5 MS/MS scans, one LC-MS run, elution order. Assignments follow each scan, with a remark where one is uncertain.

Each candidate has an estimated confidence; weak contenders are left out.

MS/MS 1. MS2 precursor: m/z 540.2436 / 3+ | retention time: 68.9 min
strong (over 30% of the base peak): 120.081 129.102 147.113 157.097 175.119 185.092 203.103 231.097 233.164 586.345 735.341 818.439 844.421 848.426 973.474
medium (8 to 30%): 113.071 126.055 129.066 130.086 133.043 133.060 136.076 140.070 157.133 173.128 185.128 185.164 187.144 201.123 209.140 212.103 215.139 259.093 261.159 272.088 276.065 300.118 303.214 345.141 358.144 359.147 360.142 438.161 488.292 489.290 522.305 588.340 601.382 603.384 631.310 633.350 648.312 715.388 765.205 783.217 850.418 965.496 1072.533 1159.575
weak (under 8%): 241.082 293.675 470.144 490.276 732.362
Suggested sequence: [+26.0157]-SADC[+57.0215]SVEEEPWKR 0.80; or another sequence or form 0.20
Fragment annotation: 133.043 imm. C(cam); 157.097 a2; 175.119 y1; 185.092 b2; 293.675 y4++; 300.118 b3; 303.214 y2; 489.290 y3; 586.345 y4; 715.388 y5; 844.421 y6; 973.474 y7; 1072.533 y8; 1159.575 y9

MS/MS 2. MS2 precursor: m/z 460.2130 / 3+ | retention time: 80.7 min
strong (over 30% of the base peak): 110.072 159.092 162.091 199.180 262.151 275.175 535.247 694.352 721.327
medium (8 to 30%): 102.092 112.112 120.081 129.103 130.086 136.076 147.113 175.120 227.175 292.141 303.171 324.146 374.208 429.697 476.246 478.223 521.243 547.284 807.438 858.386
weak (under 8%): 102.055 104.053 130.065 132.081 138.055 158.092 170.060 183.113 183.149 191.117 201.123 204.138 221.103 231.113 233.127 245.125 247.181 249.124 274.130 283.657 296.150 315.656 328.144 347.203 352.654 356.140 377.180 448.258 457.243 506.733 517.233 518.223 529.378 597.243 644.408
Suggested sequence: [+26.0157]-IYAM[+15.9949]HWGTDSR 0.90
Modified residues: an acetaldehyde adduct on the N-terminus and oxidation on M4
Bonds covered: 9 of 10
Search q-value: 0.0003
Fragment annotation: 104.053 imm. M; 110.072 imm. H; 112.112 a1; 136.076 imm. Y; 158.092 y1-NH3; 159.092 imm. W; 175.120 y1; 245.125 y2-NH3; 262.151 y2; 275.175 a2; 296.150 internal HW-CO; 303.171 b2; 324.146 internal HW; 352.654 y6-NH3++; 356.140 internal AM[+15.9949]H; 374.208 b3; 377.180 y3; 429.697 y7++; 457.243 b4-CH4SO; 478.223 y4; 517.233 y5-H2O; 518.223 y5-NH3; 521.243 b4; 535.247 y5; 721.327 y6; 858.386 y7

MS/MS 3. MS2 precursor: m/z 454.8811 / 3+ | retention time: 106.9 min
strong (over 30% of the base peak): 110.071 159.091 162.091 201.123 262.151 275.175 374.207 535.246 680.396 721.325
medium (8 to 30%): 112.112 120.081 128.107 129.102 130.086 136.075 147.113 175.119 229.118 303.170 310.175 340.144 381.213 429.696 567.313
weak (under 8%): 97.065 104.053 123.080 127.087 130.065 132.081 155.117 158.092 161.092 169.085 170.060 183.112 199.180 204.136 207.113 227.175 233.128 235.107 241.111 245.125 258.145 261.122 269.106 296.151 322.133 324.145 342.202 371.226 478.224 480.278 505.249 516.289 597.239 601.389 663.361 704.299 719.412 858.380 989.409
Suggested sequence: [+26.0157]-IYAMHWGTDSR 0.90
Modified residues: an acetaldehyde adduct on the N-terminus
Bonds covered: 8 of 10
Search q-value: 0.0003
Fragment annotation: 104.053 imm. M; 110.071 imm. H; 112.112 a1; 136.075 imm. Y; 158.092 y1-NH3; 159.091 imm. W; 175.119 y1; 207.113 internal YA-CO; 235.107 internal YA; 241.111 internal MH-CO; 245.125 y2-NH3; 262.151 y2; 269.106 internal MH; 275.175 a2; 296.151 internal HW-CO; 303.170 b2; 324.145 internal HW; 340.144 internal AMH; 374.207 b3; 429.696 y7++; 478.224 y4; 505.249 b4; 535.246 y5; 704.299 y6-NH3; 721.325 y6; 858.380 y7

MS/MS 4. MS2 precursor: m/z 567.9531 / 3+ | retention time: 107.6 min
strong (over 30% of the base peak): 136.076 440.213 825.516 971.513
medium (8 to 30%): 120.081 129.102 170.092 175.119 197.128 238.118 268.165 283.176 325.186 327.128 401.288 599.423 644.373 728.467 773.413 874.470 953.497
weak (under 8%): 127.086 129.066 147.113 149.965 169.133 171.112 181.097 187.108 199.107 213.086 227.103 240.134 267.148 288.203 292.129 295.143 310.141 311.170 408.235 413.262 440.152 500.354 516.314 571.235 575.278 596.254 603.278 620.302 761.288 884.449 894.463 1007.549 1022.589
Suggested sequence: [+26.0157]-IGAGDYQPTEQDILR 0.90
Modified residues: an acetaldehyde adduct on the N-terminus
Bonds covered: 13 of 14
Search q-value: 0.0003
Fragment annotation: 129.066 internal GA; 136.076 imm. Y; 169.133 a2; 171.112 internal PT-CO; 175.119 y1; 181.097 internal PT-H2O; 197.128 b2; 199.107 internal PT; 268.165 b3; 288.203 y2; 292.129 internal YQ; 325.186 b4; 401.288 y3; 440.213 b5; 516.314 y4; 571.235 internal PTEQD; 575.278 a6; 603.278 b6; 644.373 y5; 773.413 y6; 874.470 y7; 953.497 y8-H2O; 971.513 y8

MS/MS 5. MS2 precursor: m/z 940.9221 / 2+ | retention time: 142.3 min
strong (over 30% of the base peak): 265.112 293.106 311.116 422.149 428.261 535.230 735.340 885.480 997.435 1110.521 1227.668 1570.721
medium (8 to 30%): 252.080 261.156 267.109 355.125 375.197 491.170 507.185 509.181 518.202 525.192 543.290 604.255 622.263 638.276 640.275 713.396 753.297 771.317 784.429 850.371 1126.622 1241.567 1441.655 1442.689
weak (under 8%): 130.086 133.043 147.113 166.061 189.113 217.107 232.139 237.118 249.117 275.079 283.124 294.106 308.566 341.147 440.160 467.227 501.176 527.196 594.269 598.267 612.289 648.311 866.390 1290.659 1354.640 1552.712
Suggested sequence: [+26.0157]-M[+15.9949]HESLMLFDSIC[+57.0215]NNK 0.85; or another sequence or form 0.15
Modified residues: an acetaldehyde adduct on the N-terminus, oxidation on M1 and carbamidomethylation on C12
Bonds covered: 13 of 14
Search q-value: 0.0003
Fragment annotation: 130.086 y1-NH3; 133.043 imm. C(cam); 147.113 y1; 261.156 y2; 267.109 internal HE; 275.079 internal C[+57.0215]N; 283.124 a2; 293.106 b2-H2O; 311.116 b2; 375.197 y3; 422.149 b3-H2O; 440.160 b3; 467.227 internal HESL; 509.181 b4-H2O; 518.202 y4-NH3; 527.196 b4; 535.230 y4; 612.289 y10-H2O++; 622.263 b5-H2O; 640.275 b5; 648.311 y5; 735.340 y6; 753.297 b6-H2O; 771.317 b6; 850.371 y7; 866.390 b7-H2O; 997.435 y8; 1110.521 y9; 1241.567 y10; 1354.640 y11; 1552.712 y13-H2O; 1570.721 y13

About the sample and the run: Species: Mus musculus. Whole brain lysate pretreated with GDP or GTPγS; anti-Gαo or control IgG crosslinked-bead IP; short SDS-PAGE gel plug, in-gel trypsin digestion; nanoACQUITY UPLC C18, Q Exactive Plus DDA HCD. Sample conditions: material: whole brain lysate immunoprecipitate; treatment: anti-Gαo IP, GDP; dose: 100 µM nucleotide; extract: gel plug in-gel tryptic digest. Digestion of the proteins employed trypsin. The measurements were made on Q Exactive Plus.